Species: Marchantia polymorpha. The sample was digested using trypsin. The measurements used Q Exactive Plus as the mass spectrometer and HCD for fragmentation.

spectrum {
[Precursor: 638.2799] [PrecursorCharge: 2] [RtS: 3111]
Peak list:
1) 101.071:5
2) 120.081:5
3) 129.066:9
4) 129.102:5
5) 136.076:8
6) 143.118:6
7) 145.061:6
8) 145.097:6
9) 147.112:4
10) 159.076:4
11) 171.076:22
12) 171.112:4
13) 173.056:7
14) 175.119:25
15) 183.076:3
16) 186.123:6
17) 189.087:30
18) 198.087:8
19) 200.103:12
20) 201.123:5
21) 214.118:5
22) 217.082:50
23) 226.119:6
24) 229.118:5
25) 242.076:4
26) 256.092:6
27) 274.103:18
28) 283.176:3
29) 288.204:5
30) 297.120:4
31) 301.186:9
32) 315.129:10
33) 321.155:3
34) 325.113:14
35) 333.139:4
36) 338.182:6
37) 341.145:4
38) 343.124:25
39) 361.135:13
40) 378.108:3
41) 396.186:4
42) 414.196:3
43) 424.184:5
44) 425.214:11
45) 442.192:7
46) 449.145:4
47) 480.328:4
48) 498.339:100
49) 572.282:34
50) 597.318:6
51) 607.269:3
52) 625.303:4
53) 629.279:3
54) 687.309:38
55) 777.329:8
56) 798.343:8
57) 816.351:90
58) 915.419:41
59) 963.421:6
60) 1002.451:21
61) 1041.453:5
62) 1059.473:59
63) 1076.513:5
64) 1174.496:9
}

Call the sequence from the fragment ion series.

Neutral precursor mass: 1274.545 Da, from m/z 638.2799 at charge 2+.

y series | from C-terminus | start H2O + H+ (19.018):
y1 175.119: +156.101 = R
y2 338.182: +163.063 = Y
y3 425.214: +87.032 = S
y4 572.282: +147.068 = F
y5 687.309: +115.027 = D
y6 816.351: +129.042 = E
y7 915.419: +99.068 = V
y8 1002.451: +87.032 = S
y9 1059.473: +57.022 = G
y10 1174.496: +115.023 = D
Taking the last y ion from MH+ leaves 101.06 = T

The b series is read from the N-terminus and starts from a proton (1.007):
b2 217.082: +216.075 = a gap that may be D + T, or E + S (this step gives no order)
b3 274.103: +57.021 = G
b4 361.135: +87.032 = S

Peptide matched to the spectrum: TDGSVEDFSYR, computed mass 1274.542 Da.

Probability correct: 99%
Identified fragments:
- y1 +R, 175.12
- y2 +Y, 338.18
- y3 +S, 425.21
- y4 +F, 572.28
- y5 +D, 687.31
- y6 +E, 816.35
- y7 +V, 915.42
- y8 +S, 1002.45
- y9 +G, 1059.47
- y10 +D, 1174.50
- b2 +TD, 217.08
- b3 +G, 274.10
- b4 +S, 361.14
- y2-17, 321.16
- y6-18, 798.34
- y9-18, 1041.45
- b3-18, 256.09
- b4-18, 343.12
- b5-18, 442.19
- a2, 189.09
- a4, 333.14
- int(GS), 145.06
- int(DG), 173.06
- int(VE-28), 201.12
- int(VE), 229.12
- immonium F, 120.08
- immonium Y, 136.08